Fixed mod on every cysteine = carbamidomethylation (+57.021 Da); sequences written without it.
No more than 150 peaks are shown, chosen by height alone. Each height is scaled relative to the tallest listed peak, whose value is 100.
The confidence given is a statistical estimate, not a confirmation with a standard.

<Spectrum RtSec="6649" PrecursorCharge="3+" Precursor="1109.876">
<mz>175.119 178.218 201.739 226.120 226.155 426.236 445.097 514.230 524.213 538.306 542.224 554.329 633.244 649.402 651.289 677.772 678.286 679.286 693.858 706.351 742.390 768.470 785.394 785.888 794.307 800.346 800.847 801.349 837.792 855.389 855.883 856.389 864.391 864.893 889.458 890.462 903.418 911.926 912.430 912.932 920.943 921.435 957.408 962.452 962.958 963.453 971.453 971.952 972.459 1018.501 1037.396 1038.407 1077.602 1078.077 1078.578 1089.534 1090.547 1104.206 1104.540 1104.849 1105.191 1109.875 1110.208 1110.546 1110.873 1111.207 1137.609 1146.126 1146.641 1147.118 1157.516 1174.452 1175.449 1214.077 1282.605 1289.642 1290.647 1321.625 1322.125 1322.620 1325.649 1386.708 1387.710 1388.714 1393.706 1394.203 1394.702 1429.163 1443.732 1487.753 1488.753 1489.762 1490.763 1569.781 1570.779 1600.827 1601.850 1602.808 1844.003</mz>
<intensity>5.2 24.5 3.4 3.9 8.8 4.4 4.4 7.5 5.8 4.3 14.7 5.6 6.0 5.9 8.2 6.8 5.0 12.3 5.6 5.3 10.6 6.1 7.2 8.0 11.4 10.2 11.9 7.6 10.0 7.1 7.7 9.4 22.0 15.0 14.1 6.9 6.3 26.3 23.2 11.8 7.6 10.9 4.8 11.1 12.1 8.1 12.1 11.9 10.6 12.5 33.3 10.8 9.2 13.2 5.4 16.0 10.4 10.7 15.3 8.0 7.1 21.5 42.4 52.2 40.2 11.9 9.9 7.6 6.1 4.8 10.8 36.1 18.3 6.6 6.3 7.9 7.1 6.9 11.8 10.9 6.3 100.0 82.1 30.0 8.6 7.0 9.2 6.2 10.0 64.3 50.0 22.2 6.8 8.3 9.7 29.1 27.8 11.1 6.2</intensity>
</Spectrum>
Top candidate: TDTSHHDQDHPTLNKITPSLAEFGFSLYR
Confidence: 0.99
Mods: none; Molecular formula: C147H219N41O48; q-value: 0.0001; Observed mass: 3326.606 Da; Residues the ladder does not order: T1-H5, Q8-D9, P11-N14, S19-L20, G24-F25, S26-Y28
Peak identities:
1386.708 → y12
1387.710 → y12 M+1
1487.753 → y13
1110.546 → p+++ M+2
1488.753 → y13 M+1
1110.208 → p+++ M+1
1110.873 → p+++ M+3
1174.452 → b10
1037.396 → b9
1388.714 → y12 M+2
1600.827 → y14
911.926 → b16-H2O++
912.430 → b16-H2O++ M+1
1489.762 → y13 M+2
864.391 → b15++
1109.875 → p+++
1175.449 → b10 M+1
1089.534 → y9
1104.540 → p-NH3+++ M+1
864.893 → b15++ M+1
542.224 → b5
889.458 → y7
1018.501 → y8
679.286 → b6
971.453 → b17++
962.958 → b17-H2O++ M+1
800.847 → b14++ M+1
971.952 → b17++ M+1
912.932 → b16-H2O++ M+2
794.307 → b7
962.452 → b17-H2O++
1038.407 → b9 M+1
1104.206 → p-NH3+++
972.459 → b17++ M+2
742.390 → y6
1090.547 → y9 M+1
800.346 → b14++
1137.609 → y20-NH3++
1394.702 → y24++ M+2
1393.706 → y24++
651.289 → a6
963.453 → b17-H2O++ M+2
1289.642 → y11
801.349 → b14++ M+2
1146.126 → y20++
920.943 → b16++
514.230 → a5
855.389 → b15-H2O++
1290.647 → y11 M+1
1394.203 → y24++ M+1
890.462 → y7 M+1
677.772 → b12-H2O++
1490.763 → y13 M+3
524.213 → b5-H2O
554.329 → int(PTLNK)
693.858 → y12++
175.119 → y1
426.236 → int(PTLN)
538.306 → y4

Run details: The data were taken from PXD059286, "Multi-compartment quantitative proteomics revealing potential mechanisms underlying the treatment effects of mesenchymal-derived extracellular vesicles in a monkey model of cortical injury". Material from Macaca mulatta was analysed. Conditions of this sample: material: depleted plasma; health: cortical injury of primary motor cortex; time: 14 days after injury (before second infusion). The enzyme used for digestion was trypsin. The mass spectrometer used was Orbitrap Fusion Lumos, with HCD as the fragmentation method.